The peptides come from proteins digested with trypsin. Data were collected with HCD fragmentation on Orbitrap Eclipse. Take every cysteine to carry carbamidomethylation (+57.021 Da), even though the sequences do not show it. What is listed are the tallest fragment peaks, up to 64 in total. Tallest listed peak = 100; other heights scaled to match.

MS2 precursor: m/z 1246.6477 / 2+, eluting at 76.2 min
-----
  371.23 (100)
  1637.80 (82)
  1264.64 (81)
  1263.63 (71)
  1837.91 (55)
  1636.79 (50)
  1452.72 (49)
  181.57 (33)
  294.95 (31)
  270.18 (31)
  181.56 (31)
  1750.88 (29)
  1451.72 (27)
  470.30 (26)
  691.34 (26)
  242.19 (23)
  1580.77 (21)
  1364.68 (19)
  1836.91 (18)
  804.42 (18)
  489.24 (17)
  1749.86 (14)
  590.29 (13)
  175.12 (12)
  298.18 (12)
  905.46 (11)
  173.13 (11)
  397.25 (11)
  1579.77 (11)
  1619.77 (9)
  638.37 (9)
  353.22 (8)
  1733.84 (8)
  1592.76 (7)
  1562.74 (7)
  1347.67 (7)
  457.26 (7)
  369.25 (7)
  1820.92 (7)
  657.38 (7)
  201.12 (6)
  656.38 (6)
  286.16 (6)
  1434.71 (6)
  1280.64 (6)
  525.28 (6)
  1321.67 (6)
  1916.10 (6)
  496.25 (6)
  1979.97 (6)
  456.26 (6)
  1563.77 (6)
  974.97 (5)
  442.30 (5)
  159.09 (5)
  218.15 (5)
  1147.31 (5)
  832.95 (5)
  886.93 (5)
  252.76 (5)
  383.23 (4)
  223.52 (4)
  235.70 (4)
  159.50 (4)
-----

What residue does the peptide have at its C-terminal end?
Arginine, symbol R.

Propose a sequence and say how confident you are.
1) TVK[Acetyl]VWSLGQSTPNFTLTTGQER [99%]

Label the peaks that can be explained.
* 371.23 = b(3)
* 1637.80 = y(15) iso1
* 1264.64 = y(11) iso1
* 1263.63 = y(11)
* 1636.79 = y(15)
* 270.18 = internal VK[Acetyl]
* 1750.88 = y(16) iso1
* 1451.72 = y(13)
* 470.30 = b(4)
* 691.34 = y(6)
* 242.19 = internal VK[Acetyl]-CO
* 1364.68 = y(12)
* 1836.91 = y(17)
* 804.42 = y(7)
* 489.24 = y(4)
* 1749.86 = y(16)
* 590.29 = y(5)
* 175.12 = y(1)
* 905.46 = y(8)
* 173.13 = a(2)
* 1579.77 = y(14)
* 1619.77 = y(15)-NH3
* 638.37 = b(5)-H2O
* 353.22 = b(3)-H2O
* 1562.74 = y(14)-NH3
* 369.25 = internal VK[Acetyl]V
* 201.12 = b(2)
* 656.38 = b(5)
* 286.16 = internal VW
* 456.26 = internal K[Acetyl]VW
* 442.30 = a(4)
* 159.09 = Imm-W

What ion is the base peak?
The peak at m/z 371.23 is b(3): the first 3 residues (TVK), charge 1+.